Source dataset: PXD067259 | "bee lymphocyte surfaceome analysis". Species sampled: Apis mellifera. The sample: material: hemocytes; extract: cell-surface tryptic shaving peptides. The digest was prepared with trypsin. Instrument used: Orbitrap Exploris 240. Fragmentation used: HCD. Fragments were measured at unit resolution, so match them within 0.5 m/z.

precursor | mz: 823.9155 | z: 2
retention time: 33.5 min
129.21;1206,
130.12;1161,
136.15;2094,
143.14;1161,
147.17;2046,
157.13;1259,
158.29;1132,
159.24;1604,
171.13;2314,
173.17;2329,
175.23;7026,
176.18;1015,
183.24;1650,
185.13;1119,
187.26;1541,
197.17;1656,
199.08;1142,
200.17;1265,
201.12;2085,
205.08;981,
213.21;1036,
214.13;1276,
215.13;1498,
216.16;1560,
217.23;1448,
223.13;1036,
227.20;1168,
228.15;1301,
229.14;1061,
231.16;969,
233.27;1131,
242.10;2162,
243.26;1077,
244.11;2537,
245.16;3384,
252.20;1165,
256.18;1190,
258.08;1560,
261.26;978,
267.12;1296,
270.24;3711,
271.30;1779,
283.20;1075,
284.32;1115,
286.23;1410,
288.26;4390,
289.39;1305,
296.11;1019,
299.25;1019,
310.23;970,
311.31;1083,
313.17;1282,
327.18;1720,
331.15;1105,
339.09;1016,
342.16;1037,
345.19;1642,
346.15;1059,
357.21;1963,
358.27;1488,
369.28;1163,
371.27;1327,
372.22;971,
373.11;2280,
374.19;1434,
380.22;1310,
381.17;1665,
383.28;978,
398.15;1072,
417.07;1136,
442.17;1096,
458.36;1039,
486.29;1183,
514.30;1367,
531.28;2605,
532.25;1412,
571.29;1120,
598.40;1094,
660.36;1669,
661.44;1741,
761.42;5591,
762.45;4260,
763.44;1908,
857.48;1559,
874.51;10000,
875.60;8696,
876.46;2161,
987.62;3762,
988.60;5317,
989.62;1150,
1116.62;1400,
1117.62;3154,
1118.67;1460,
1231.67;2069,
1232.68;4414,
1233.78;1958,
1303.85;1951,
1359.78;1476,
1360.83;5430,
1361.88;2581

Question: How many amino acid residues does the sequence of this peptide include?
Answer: Its length is 15 residues.

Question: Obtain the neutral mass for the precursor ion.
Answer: 1645.816 Da, from (m/z − 1.00728) × 2.

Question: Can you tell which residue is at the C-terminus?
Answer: Arginine, R.

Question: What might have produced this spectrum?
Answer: SSLGADEILTENEIR
Estimated confidence: 0.99

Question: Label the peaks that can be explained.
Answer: 147.17 a2+, 157.13 b2-H2O+ or y1-H2O+, 175.23 y1+, 270.24 b3-H2O+ or y2-H2O+, 288.26 y2+, 327.18 b4-H2O+, 345.19 b4+, 514.30 y4-NH3+ or b6-NH3+, 531.28 b6+ or y4+, 660.36 y5+ or b7+, 761.42 y6+, 857.48 y7-NH3+, 874.51 y7+, 987.62 y8+, 1116.62 y9+ or b11+, 1231.67 y10+, 1359.78 y12+ or b13+

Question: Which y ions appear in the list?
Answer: y1, y2, y6, y7, y8 and y10.

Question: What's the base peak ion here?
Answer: Assignment for m/z 874.51: y7+, i.e. the last 7 residues (LTENEIR), charge 1+.